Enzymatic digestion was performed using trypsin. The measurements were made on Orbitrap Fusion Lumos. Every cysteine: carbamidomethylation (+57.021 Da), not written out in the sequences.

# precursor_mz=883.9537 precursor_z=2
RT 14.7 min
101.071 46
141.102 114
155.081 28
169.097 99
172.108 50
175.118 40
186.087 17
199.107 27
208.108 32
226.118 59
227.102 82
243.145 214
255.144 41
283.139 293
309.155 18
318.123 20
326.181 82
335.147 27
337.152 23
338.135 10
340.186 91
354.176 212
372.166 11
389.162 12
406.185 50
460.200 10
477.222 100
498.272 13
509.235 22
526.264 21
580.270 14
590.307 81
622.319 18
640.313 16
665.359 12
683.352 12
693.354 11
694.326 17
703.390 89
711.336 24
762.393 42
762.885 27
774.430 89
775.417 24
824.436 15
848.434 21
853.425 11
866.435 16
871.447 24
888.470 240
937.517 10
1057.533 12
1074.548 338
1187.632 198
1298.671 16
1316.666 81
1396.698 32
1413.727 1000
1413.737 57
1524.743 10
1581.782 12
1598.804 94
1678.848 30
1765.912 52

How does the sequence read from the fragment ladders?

Taking the precursor at m/z 883.9537 with its charge of 2+, we get a neutral mass of 1765.893 Da.

y ladder, read from the C-terminal end, beginning with water plus a proton (19.018):
y1 175.118: +156.100 = R
y2 335.147: +160.029 = C(+57.02)
y3 406.185: +71.038 = A
y4 477.222: +71.037 = A
y5 590.307: +113.085 = L/I
y6 703.390: +113.083 = L/I
y7 774.430: +71.040 = A
y8 888.470: +114.040 = N
y9 1074.548: +186.078 = W
y10 1187.632: +113.084 = L/I
y11 1316.666: +129.034 = E
y12 1413.727: +97.061 = P
y14 1598.804: +185.077 = a mass that would fit A + N, or G + Q
Gap from the last y ion to MH+: 168.10 = a mass that would fit A + P

Start at 1.007 (a proton) and follow the b series from the N-terminus:
b2 169.097: +168.090 = a mass that would fit A + P
b3 226.118: +57.021 = G
b4 354.176: +128.058 = Q
b6 580.270: +226.094 = a mass that would fit E + P
b7 693.354: +113.084 = L/I

From these steps alone: <gap 168.090>GQPELWNALLAACR. Any L could be I.

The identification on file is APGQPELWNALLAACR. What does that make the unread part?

168.090 = AP (calculated 168.090)
Whole peptide: calculated 1765.893 Da, measured 1765.893.

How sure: 99%
Identified fragments:
175.118 → y1
335.147 → y2
406.185 → y3
477.222 → y4
590.307 → y5
703.390 → y6
774.430 → y7
888.470 → y8
1074.548 → y9
1187.632 → y10
1316.666 → y11
1413.727 → y12
1598.804 → y14
848.434 → y15^2+
169.097 → b2
226.118 → b3
354.176 → b4
580.270 → b6
693.354 → b7
318.123 → y2-NH3
389.162 → y3-NH3
460.200 → y4-NH3
871.447 → y8-NH3
1298.671 → y11-H2O
1396.698 → y12-NH3
762.393 → y13-H2O^2+
762.885 → y13-NH3^2+
1581.782 → y14-NH3
208.108 → b3-H2O
337.152 → b4-NH3
141.102 → a2
326.181 → a4
665.359 → a7
155.081 → internal-PG
186.087 → internal-GQ
199.107 → internal-PE-CO
227.102 → internal-PE
283.139 → internal-PGQ
340.186 → internal-PEL
372.166 → internal-WNA
509.235 → internal-PGQPE
526.264 → internal-PELW
622.319 → internal-PGQPEL
101.071 → immonium Q